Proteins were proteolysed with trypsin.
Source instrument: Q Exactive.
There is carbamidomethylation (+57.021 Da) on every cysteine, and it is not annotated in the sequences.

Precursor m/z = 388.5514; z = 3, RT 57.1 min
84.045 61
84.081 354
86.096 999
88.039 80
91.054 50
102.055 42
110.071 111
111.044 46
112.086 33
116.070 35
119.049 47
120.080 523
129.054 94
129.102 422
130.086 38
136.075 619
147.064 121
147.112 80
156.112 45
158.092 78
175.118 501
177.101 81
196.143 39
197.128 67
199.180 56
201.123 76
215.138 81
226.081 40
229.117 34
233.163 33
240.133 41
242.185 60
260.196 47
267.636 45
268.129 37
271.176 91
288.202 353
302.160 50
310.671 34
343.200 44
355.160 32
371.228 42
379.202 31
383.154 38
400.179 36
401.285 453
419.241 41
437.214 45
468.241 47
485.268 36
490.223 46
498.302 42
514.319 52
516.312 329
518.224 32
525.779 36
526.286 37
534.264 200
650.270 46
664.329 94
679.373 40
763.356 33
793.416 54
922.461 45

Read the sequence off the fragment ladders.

For the precursor at m/z 388.5514 in charge state 3+, the neutral mass is 1162.632 Da.

y series read C-terminus first; origin at water plus a proton (19.018):
y1 175.118: +156.100 = R
y2 288.202: +113.084 = L/I
y3 401.285: +113.083 = L/I
y4 516.312: +115.027 = D
y5 679.373: +163.061 = Y
y6 793.416: +114.043 = N
y7 922.461: +129.045 = E
The gap from the last y ion to the whole peptide (MH+) is 241.18, which corresponds to a gap that could be K + L/I

Start at 1.007 (a proton) and follow the b series from the N-terminus:
b2 242.185: +241.178 = a gap that could be K + L/I
b3 371.228: +129.043 = E
b4 485.268: +114.040 = N
b6 763.356: +278.088 = a gap that could be D + Y, or M + M(+15.99)
From the last b ion up to MH+ less water: 382.27 = a gap that this step does not resolve

Putting the steps together: {241.178}ENYDLLR. This is not a full sequence. Any L could be I.

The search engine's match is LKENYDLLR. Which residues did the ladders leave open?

- LK: calculated 241.179, observed 241.178
Peptide mass: 1162.635 Da (calculated).

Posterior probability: 0.99
Explained peaks: imm L/I = 86.096; imm Y = 136.075; y1 = 175.118; y3 = 401.285; imm K-NH3 = 84.081; y2 = 288.202; y4 = 516.312; y2-NH3 = 271.176; imm D = 88.039; y1-NH3 = 158.092; int DL-CO = 201.123; imm E-H2O = 84.045; b2 = 242.185; y6 = 793.416; b4-NH3 = 468.241; y7 = 922.461; y4-H2O = 498.302; b3 = 371.228; imm E = 102.055; y5 = 679.373; y8^2+ = 525.779; b4 = 485.268; int DL = 229.117; b6 = 763.356; imm R-NH3 = 112.086